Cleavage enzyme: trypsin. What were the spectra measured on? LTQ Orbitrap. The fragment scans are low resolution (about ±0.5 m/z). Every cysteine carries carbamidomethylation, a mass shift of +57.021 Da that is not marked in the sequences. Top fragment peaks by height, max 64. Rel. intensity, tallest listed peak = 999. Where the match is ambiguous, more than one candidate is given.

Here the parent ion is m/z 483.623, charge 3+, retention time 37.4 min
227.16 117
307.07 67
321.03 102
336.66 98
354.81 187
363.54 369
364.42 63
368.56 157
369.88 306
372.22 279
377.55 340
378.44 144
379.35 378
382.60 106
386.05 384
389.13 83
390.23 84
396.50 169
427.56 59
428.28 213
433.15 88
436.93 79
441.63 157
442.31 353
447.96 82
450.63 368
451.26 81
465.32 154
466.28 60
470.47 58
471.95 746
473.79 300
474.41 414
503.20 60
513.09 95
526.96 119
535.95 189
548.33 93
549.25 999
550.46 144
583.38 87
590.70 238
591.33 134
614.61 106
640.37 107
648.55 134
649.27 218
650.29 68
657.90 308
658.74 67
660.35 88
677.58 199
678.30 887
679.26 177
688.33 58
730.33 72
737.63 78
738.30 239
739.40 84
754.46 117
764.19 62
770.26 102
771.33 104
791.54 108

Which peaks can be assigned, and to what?
379.35,y(3)
386.05,b(6) 2+
396.50,y(7) 2+
450.63,b(7) 2+
535.95,b(9) 2+
549.25,y(5)
590.70,y(10) 2+
657.90,y(11) 2+
678.30,y(6)
679.26,y(6) iso1
771.33,b(6)
791.54,y(7)

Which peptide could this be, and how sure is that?
#1 K(+6)K(+6)PEYLEGLPEK(+6) - very strong

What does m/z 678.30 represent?
What appears at m/z 678.30 is y(6), namely the last 6 residues (EGLPEK), charge 1+.